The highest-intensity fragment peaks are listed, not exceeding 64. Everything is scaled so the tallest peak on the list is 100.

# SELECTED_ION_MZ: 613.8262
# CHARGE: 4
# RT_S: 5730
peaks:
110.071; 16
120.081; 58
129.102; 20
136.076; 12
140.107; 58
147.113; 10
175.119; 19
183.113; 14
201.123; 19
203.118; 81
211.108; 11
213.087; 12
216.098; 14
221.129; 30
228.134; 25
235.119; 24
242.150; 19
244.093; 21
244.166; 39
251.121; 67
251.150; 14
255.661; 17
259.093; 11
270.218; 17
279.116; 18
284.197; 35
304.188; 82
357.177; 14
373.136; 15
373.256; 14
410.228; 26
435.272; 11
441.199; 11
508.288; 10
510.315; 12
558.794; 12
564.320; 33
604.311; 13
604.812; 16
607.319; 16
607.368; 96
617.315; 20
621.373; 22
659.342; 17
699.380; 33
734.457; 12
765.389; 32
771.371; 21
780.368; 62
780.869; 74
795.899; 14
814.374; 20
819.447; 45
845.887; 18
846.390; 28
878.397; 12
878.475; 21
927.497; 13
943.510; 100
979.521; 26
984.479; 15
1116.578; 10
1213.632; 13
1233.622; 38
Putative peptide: INEEISVK[Propionyl]HLPSTEPDPHVVR (confidence 0.30)
Fragment annotation: 110.07 [imm. H]; 175.12 [y1]; 211.11 [b2-NH3]; 228.13 [b2]; 255.66 [y4^2]; 304.19 [y5^2]; 357.18 [b3]; 373.14 [internal NEE]; 373.26 [y3]; 410.23 [y7^2]; 435.27 [internal K[Propionyl]HL]; 508.29 [internal SVK[Propionyl]H]; 510.32 [y4]; 607.37 [y5]; 617.32 [y11^2]; 699.38 [y18^3]; 819.45 [y7]; 927.50 [y16^2]; 1233.62 [y11]

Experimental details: The study's record names Escherichia coli and Homo sapiens. Experimental condition: strain: A549; material: cells; treatment: no fixation; dose: 1 mM labeling reagent; time: 30 min labeling; medium: Ham's F-12K with 10% FBS. Protein digestion was performed with trypsin. The peptide ions were fragmented by HCD; the mass spectrometer was Orbitrap Eclipse.